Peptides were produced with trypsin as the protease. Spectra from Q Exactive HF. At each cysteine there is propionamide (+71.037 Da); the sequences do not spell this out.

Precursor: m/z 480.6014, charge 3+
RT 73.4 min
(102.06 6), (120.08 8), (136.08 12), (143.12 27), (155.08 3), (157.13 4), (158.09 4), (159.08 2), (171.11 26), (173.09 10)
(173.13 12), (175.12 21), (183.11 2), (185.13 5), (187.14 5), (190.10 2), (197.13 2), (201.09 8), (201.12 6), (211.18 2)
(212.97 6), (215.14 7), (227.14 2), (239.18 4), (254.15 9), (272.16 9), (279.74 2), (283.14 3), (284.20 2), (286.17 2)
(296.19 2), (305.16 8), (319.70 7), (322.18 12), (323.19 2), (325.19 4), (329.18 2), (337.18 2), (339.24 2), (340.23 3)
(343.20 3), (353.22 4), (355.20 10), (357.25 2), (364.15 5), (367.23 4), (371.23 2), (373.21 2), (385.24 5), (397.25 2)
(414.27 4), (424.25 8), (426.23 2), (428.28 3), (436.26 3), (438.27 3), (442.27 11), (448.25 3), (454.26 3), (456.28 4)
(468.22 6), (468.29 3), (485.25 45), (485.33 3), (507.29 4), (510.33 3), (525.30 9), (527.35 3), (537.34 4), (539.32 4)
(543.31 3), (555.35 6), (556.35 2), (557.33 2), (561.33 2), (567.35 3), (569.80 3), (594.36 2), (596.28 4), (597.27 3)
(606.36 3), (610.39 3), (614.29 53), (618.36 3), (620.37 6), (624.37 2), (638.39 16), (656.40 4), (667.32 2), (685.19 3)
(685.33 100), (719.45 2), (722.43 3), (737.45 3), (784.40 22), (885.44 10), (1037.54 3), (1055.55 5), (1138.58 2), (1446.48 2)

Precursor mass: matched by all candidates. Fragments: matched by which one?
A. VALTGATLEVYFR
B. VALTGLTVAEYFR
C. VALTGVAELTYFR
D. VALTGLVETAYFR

Candidate B: VALTGLTVAEYFR.

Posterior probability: 0.99
Interpreted peaks: E immonium at 102.06, F immonium at 120.08, Y immonium at 136.08, a2 at 143.12, int(AL-CO) at 157.13, y1-NH3 at 158.09, int(TG) at 159.08, b2 at 171.11, int(AE-CO) at 173.09, int(TV-CO) at 173.13, y1 at 175.12, int(TV-H2O) at 183.11, int(AL) at 185.13, int(LT-CO) at 187.14, int(LT-H2O) at 197.13, int(AE) at 201.09, int(TV) at 201.12, int(LT) at 215.14, int(LTG-H2O) at 254.15, int(LTG) at 272.16, b3 at 284.20, int(ALT) at 286.17, y2-NH3 at 305.16, y2 at 322.18, a4 at 357.25, int(AEY) at 364.15, b4-H2O at 367.23, int(GLTV) at 371.23, int(TGLT) at 373.21, b4 at 385.24, a5 at 414.27, b5-H2O at 424.25, b5 at 442.27, y3-NH3 at 468.22, y3 at 485.25, a6 at 527.35, b6-H2O at 537.34, b6 at 555.35, y10-H2O^2 at 569.80, y4-H2O at 596.28, y4-NH3 at 597.27, y4 at 614.29, b7-H2O at 638.39, b7 at 656.40, y5-H2O at 667.32, y5 at 685.33, b8-H2O at 737.45, y6 at 784.40, y7 at 885.44, y9-H2O at 1037.54, y9 at 1055.55, y10-H2O at 1138.58